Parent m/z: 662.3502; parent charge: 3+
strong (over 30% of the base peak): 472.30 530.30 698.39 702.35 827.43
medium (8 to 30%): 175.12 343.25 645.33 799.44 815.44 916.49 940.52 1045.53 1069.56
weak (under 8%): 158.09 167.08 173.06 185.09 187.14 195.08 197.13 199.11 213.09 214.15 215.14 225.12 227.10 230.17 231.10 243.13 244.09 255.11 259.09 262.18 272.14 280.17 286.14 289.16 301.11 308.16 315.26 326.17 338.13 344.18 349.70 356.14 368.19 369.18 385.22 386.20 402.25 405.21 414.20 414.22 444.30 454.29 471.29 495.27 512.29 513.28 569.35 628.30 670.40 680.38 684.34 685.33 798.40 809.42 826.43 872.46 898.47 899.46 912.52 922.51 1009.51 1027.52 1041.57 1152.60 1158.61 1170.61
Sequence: [TMT6plex]-LEPEEIETLGDQINR, 99%
Mods: a TMT 6/10/11-plex tag on the N-terminus | Molecular formula: C82[13C]4H142N21[15N]O31 | Intensity explained: 94% | Cleavages seen: 14 of 14 | Protein match: Laminin subunit beta-1 (LanB1, P11046) | Species: Drosophila melanogaster | Order taken from the database: none
Fragment assignments: 175.12 (y1), 289.16 (y2), 402.25 (y3), 530.30 (y4), 645.33 (y5), 702.35 (y6), 815.44 (y7), 916.49 (y8), 1045.53 (y9), 1158.61 (y10), 343.25 (b1), 472.30 (b2), 569.35 (b3), 698.39 (b4), 827.43 (b5), 940.52 (b6), 1069.56 (b7), 1170.61 (b8), 158.09 (y1-NH3), 272.14 (y2-NH3), 385.22 (y3-NH3), 512.29 (y4-H2O), 513.28 (y4-NH3), 628.30 (y5-NH3), 684.34 (y6-H2O), 685.33 (y6-NH3), 798.40 (y7-NH3), 898.47 (y8-H2O), 899.46 (y8-NH3), 1027.52 (y9-H2O), 454.29 (b2-H2O), 680.38 (b4-H2O), 809.42 (b5-H2O), 922.51 (b6-H2O), 1152.60 (b8-H2O), 315.26 (a1), 444.30 (a2), 670.40 (a4), 799.44 (a5), 912.52 (a6), 1041.57 (a7), 173.06 (internal-GD), 187.14 (internal-TL-CO), 197.13 (internal-TL-H2O), 199.11 (internal-EP-CO), 213.09 (internal-ET-H2O), 215.14 (internal-TL), 225.12 (internal-EI-H2O), 227.10 (internal-EP), 231.10 (internal-ET), 243.13 (internal-EI), 244.09 (internal-DQ), 259.09 (internal-EE), 286.14 (internal-LGD), 301.11 (internal-GDQ), 326.17 (internal-IET-H2O), 338.13 (internal-EPE-H2O), 344.18 (internal-IET), 356.14 (internal-EPE), 414.20 (internal-LGDQ), 230.17 (tag ion)

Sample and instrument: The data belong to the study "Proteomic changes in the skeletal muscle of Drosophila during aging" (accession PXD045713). In terms of species, the sample is from Drosophila melanogaster. Recorded for this sample: run type: fraction series; strain: w1118; material: thorax (skeletal muscle), male; mixed conditions: age 1 week and 8 weeks; fraction: 1. The peptides result from digestion with trypsin. The spectra come from Orbitrap Fusion, and fragmentation was by HCD.